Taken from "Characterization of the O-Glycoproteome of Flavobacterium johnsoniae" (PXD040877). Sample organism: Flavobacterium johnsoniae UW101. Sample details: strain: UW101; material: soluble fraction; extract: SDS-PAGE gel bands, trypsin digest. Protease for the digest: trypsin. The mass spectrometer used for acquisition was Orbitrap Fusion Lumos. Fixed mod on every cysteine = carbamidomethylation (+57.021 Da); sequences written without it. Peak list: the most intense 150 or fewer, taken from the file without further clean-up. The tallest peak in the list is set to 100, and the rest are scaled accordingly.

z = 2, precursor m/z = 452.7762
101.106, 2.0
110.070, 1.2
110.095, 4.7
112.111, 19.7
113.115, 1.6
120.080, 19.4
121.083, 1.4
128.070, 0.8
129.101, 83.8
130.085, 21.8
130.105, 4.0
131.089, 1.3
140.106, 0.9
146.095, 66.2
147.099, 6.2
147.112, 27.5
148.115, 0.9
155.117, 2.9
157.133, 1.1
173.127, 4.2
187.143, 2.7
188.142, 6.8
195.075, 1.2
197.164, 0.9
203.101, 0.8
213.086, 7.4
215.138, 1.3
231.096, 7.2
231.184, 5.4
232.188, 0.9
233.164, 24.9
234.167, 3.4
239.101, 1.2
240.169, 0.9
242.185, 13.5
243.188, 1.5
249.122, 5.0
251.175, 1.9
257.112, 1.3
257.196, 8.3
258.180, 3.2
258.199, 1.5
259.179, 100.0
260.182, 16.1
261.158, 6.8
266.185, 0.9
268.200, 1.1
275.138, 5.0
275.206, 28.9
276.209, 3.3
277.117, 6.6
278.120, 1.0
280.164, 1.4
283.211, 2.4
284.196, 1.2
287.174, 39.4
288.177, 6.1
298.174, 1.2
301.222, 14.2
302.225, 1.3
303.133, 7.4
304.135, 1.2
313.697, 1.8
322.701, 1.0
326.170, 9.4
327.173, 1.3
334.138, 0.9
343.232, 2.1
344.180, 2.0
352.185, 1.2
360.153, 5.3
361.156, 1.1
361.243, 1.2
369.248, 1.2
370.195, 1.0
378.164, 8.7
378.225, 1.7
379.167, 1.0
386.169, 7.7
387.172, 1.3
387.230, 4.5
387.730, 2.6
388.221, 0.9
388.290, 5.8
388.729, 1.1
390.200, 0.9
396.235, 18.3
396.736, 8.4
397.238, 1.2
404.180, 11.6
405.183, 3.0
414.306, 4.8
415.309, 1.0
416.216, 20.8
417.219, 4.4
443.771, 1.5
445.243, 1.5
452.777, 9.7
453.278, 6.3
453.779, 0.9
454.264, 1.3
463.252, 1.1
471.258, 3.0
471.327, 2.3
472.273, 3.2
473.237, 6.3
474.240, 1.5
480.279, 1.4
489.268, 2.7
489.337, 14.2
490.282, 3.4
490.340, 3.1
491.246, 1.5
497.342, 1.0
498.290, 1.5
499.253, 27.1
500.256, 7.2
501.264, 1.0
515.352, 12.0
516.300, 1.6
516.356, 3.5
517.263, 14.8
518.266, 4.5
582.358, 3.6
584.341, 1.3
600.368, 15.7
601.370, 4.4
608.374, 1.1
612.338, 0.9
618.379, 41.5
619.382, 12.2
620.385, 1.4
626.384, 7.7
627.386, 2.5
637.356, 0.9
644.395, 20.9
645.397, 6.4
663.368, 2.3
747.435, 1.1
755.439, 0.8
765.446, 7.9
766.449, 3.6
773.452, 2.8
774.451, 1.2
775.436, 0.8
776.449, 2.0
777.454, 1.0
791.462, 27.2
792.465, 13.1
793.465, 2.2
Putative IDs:
1. (+26.02)-IFETIKK (confidence 0.60)
2. (+26.02)-LFETLKK (confidence 0.05)
Ion assignments for the first candidate:
| m/z | ion |
|---|---|
| 259.179 | a2 |
| 129.101 | y1-18 |
| 618.379 | y5 |
| 287.174 | b2 |
| 275.206 | y2 |
| 147.112 | y1 |
| 499.253 | b4-18 |
| 130.085 | y1-17 |
| 416.216 | b3 |
| 112.111 | a1 |
| 120.080 | immonium F |
| 260.182 | a2 iso1 |
| 600.368 | y5-18 |
| 517.263 | b4 |
| 489.337 | y4 |
| 242.185 | internal IK |
| 619.382 | y5 iso1 |
| 452.777 | precursor^2+ |
| 326.170 | internal ETI-18 |
| 378.164 | internal FET |
| 257.196 | y2-18 |
| 765.446 | y6 |
| 213.086 | internal ET-18 |
| 500.256 | b4-18 iso1 |
| 231.096 | internal ET |
| 277.117 | internal FE |
| 453.278 | precursor^2+ iso1 |
| 288.177 | b2 iso1 |
| 388.290 | y3 |
| 360.153 | internal FET-18 |
| 249.122 | internal FE-28 |
| 518.266 | b4 iso1 |
| 601.370 | y5-18 iso1 |
| 417.219 | b3 iso1 |
| 130.105 | y1-18 iso1 |
| 766.449 | y6 iso1 |
| 276.209 | y2 iso1 |
| 258.180 | y2-17 |
| 472.273 | internal ETIK |
| 490.340 | y4 iso1 |
| 489.268 | a4 |
| 187.143 | internal TI-28 |
| 471.327 | y4-18 |
| 343.232 | internal TIK |
| 101.106 | immonium K |
| 344.180 | internal ETI |
| 113.115 | a1 iso1 |
| 491.246 | internal FETI |
| 243.188 | internal IK iso1 |
| 258.199 | y2-18 iso1 |
| 443.771 | precursor-18^2+ |
| 620.385 | y5 iso2 |
| 121.083 | immonium F iso1 |
| 327.173 | internal ETI-18 iso1 |
| 215.138 | internal TI |
| 131.089 | y1-17 iso1 |
| 747.435 | y6-18 |
| 361.156 | internal FET-18 iso1 |
| 278.120 | internal FE iso1 |
| 379.167 | internal FET iso1 |
| 388.221 | a3 |
| 148.115 | y1 iso1 |
| 140.106 | b1 |
| 453.779 | precursor^2+ iso2 |
| 612.338 | b5-18 |
| 203.101 | internal ET-28 |